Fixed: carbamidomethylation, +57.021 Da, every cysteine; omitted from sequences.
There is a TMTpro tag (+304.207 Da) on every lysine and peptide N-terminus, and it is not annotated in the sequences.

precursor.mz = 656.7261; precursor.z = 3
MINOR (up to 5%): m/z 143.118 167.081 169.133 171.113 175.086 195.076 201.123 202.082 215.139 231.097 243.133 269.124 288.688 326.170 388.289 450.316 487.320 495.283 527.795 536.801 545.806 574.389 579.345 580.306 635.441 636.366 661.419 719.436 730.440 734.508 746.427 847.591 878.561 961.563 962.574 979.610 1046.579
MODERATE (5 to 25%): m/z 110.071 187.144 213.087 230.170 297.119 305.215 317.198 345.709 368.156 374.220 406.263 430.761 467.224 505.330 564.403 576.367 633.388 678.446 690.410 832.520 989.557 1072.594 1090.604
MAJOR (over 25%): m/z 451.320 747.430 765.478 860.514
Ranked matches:
  TVAGGGLETISNLK	0.99
Modifications: only the fixed ones | Molecular formula: C74[13C]14H152N18[15N]4O27 | Theoretical neutral mass: 1967.1548 Da | Cleavages seen: 13 of 13 | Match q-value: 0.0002 | Source protein: Cytoplasmic dynein 2 heavy chain 1 (DYNC2H1, Q8NCM8) | Species: Homo sapiens | Order not fixed by the main ion series: none
Ion assignments: 143.118: internal VA-CO, 171.113: internal VA, 187.144: internal TI-CO, 201.123: internal IS, 202.082: internal SN, 213.087: internal ET-H2O, 215.139: internal TI, 231.097: internal ET, 243.133: internal LE, 305.215: tag ion, 406.263: b1, 451.320: y1, 487.320: b2-H2O, 505.330: b2, 564.403: y2, 576.367: b3, 633.388: b4, 661.419: y3-NH3, 678.446: y3, 690.410: b5, 719.436: a6, 747.430: b6, 765.478: y4, 832.520: a7, 860.514: b7, 878.561: y5, 961.563: a8, 962.574: a8 M+1, 979.610: y6, 989.557: b8, 1072.594: b9-H2O, 1090.604: b9

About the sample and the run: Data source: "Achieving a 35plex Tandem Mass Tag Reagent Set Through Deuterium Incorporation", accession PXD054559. The analysed material came from Homo sapiens. The sample: material: cells. The sample was digested using trypsin. Dissociation method: HCD.